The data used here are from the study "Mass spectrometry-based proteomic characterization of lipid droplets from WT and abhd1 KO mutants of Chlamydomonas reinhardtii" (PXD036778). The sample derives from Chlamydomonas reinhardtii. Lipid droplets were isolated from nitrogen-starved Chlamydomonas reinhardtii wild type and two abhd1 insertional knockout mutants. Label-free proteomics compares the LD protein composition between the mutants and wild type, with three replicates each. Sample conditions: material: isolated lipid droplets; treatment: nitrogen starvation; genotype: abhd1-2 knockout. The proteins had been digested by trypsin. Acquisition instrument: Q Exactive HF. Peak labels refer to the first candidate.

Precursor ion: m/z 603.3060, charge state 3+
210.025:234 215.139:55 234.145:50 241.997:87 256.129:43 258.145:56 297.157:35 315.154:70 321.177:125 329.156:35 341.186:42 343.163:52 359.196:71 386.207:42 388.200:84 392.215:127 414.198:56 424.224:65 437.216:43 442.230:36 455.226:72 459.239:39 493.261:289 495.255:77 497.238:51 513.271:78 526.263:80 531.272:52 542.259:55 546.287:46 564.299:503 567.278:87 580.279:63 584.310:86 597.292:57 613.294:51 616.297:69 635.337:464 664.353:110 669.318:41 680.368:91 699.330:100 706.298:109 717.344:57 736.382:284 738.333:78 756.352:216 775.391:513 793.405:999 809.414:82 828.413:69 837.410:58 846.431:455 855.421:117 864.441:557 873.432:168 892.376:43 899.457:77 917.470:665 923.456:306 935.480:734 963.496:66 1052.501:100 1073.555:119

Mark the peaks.
234.145 -> y2, 321.177 -> y3, 392.215 -> y4, 493.261 -> y5, 564.299 -> y6, 635.337 -> y7, 736.382 -> y8, 793.405 -> y9, 864.441 -> y10, 935.480 -> y11, 546.287 -> y13^2, 258.145 -> b3, 359.196 -> b4, 717.344 -> b8, 873.432 -> b10, 775.391 -> y9-H2O, 388.200 -> y9-H2O^2, 846.431 -> y10-H2O, 917.470 -> y11-H2O, 459.239 -> y11-H2O^2, 1073.555 -> y13-H2O, 341.186 -> b4-H2O, 442.230 -> b5-H2O, 513.271 -> b6-H2O, 584.310 -> b7-H2O, 699.330 -> b8-H2O, 756.352 -> b9-H2O, 855.421 -> b10-H2O, 215.139 -> int. IT, 343.163 -> int. ADGV

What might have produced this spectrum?
1) SGITTAADGVAAGTAATASSK: 99%